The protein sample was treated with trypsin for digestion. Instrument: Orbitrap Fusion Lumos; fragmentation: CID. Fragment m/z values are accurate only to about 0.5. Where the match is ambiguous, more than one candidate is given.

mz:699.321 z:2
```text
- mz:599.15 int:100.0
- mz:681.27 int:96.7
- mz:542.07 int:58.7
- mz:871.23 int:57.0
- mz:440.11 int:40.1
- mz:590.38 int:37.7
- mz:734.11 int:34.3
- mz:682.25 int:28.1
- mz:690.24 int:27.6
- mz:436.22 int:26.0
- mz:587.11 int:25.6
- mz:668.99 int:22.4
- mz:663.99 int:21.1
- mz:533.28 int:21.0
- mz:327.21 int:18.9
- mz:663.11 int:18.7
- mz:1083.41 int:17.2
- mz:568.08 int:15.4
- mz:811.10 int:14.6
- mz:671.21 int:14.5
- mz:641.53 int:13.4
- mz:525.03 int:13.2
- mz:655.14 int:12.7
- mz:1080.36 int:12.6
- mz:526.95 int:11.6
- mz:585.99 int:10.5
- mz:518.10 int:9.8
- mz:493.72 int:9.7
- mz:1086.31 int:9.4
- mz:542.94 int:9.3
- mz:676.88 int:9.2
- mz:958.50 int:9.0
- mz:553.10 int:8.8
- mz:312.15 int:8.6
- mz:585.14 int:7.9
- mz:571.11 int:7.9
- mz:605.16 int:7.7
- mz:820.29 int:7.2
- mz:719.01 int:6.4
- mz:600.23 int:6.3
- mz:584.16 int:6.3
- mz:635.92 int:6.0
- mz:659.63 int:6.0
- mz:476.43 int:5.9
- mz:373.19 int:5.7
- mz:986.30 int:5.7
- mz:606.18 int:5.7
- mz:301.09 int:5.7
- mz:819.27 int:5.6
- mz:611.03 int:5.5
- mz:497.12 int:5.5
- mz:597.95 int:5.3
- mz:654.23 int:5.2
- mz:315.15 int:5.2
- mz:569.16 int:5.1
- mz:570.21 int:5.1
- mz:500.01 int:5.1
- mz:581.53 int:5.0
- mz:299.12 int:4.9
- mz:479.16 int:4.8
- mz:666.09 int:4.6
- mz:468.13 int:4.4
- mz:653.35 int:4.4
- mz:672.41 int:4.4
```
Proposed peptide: AENPDHFFQHR (99%)
PTMs: none
Elemental formula: C62H84N20O18
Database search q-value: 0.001
Measured neutral mass: 1396.627 Da
Residues the ladder does not order: A1-E2, H10-R11
Annotated peaks:
```text
- mz:599.15 int:100.0 (y(9)++)
- mz:681.27 int:96.7 (n/a)
- mz:542.07 int:58.7 (y(8)++)
- mz:871.23 int:57.0 (y(6))
- mz:440.11 int:40.1 (y(3))
- mz:590.38 int:37.7 (n/a)
- mz:734.11 int:34.3 (y(5))
- mz:682.25 int:28.1 (n/a)
- mz:690.24 int:27.6 (precursor-H2O++)
- mz:436.22 int:26.0 (y(6)++)
- mz:587.11 int:25.6 (y(4))
- mz:668.99 int:22.4 (n/a)
- mz:663.99 int:21.1 (b(6))
- mz:533.28 int:21.0 (n/a)
- mz:327.21 int:18.9 (n/a)
- mz:663.11 int:18.7 (n/a)
- mz:1083.41 int:17.2 (y(8))
- mz:568.08 int:15.4 (n/a)
- mz:811.10 int:14.6 (b(7))
- mz:671.21 int:14.5 (n/a)
- mz:641.53 int:13.4 (n/a)
- mz:525.03 int:13.2 (n/a)
- mz:655.14 int:12.7 (n/a)
- mz:1080.36 int:12.6 (n/a)
- mz:526.95 int:11.6 (b(5))
- mz:585.99 int:10.5 (n/a)
- mz:518.10 int:9.8 (n/a)
- mz:493.72 int:9.7 (y(7)++)
- mz:1086.31 int:9.4 (b(9))
- mz:542.94 int:9.3 (n/a)
- mz:676.88 int:9.2 (n/a)
- mz:958.50 int:9.0 (n/a)
- mz:553.10 int:8.8 (n/a)
- mz:312.15 int:8.6 (y(2))
- mz:585.14 int:7.9 (n/a)
- mz:571.11 int:7.9 (n/a)
- mz:605.16 int:7.7 (n/a)
- mz:820.29 int:7.2 (n/a)
- mz:719.01 int:6.4 (n/a)
- mz:600.23 int:6.3 (n/a)
- mz:584.16 int:6.3 (n/a)
- mz:635.92 int:6.0 (n/a)
- mz:659.63 int:6.0 (n/a)
- mz:476.43 int:5.9 (n/a)
- mz:373.19 int:5.7 (n/a)
- mz:986.30 int:5.7 (y(7))
- mz:606.18 int:5.7 (n/a)
- mz:301.09 int:5.7 (n/a)
- mz:819.27 int:5.6 (n/a)
- mz:611.03 int:5.5 (n/a)
- mz:497.12 int:5.5 (n/a)
- mz:597.95 int:5.3 (n/a)
- mz:654.23 int:5.2 (n/a)
- mz:315.15 int:5.2 (n/a)
- mz:569.16 int:5.1 (n/a)
- mz:570.21 int:5.1 (n/a)
- mz:500.01 int:5.1 (n/a)
- mz:581.53 int:5.0 (n/a)
- mz:299.12 int:4.9 (n/a)
- mz:479.16 int:4.8 (n/a)
- mz:666.09 int:4.6 (n/a)
- mz:468.13 int:4.4 (n/a)
- mz:653.35 int:4.4 (n/a)
- mz:672.41 int:4.4 (n/a)
```